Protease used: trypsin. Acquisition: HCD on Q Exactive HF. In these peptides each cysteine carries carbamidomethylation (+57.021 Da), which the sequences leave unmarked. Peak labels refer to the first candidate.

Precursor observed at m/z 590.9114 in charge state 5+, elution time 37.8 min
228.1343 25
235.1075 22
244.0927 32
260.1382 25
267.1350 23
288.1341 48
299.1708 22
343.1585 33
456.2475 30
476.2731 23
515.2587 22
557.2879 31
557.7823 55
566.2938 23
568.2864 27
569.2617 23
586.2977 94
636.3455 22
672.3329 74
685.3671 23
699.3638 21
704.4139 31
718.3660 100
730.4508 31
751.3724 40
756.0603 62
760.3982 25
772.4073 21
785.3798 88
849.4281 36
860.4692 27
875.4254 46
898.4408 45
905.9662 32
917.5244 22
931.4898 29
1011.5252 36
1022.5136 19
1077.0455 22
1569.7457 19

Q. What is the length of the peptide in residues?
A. A total of 26 residues.

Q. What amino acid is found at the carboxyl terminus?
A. Lysine, symbol K.

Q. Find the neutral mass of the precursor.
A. Neutral mass: 2949.521 Da; formula: (m/z − 1.00728) × 5.

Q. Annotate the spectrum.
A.
ion	m/z
int IN	228.1343
int DQ	244.0927
a2	260.1382
b2	288.1341
int INA	299.1708
int GGEV	343.1585
y4	476.2731
b4	515.2587
y9-H2O^2	557.2879
y9-NH3^2	557.7823
y9^2	566.2938
b5-H2O	568.2864
b5	586.2977
y11^2	672.3329
b6	685.3671
y18^3	699.3638
y19^3	718.3660
y20^3	756.0603
y6	760.3982
y13^2	785.3798
y14^2	849.4281
y7	875.4254
y15^2	905.9662
y19^2	1077.0455
y13	1569.7457

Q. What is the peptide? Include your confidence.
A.
1. TWINAVLGGEVLKPEPDQKDFHESLK - 99%